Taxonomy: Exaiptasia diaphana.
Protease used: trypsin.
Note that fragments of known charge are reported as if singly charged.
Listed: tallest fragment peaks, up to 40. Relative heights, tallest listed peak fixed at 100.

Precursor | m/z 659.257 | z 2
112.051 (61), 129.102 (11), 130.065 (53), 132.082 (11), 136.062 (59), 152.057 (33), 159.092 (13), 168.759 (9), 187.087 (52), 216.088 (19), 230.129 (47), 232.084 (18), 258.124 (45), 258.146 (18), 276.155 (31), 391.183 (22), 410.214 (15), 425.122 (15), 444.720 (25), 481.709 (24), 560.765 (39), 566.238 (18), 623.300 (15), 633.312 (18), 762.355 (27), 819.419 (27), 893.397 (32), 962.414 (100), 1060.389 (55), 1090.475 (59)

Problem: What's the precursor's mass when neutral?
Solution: 1316.499 Da, found by subtracting 1.00728 from the m/z and multiplying the difference by 2.

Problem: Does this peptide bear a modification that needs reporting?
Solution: Affirmative: phosphorylation on S3.

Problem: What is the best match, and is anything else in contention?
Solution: AWS[+79.9663]MEELDEK (99%)

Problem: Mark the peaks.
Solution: 129.102 y1-H2O; 159.092 immonium W; 230.129 a2; 258.124 b2; 258.146 y2-H2O; 276.155 y2; 391.183 y3; 425.122 b3; 481.709 y8-H3PO4^2; 633.312 y5; 762.355 y6; 893.397 y7; 962.414 y8-H3PO4; 1060.389 y8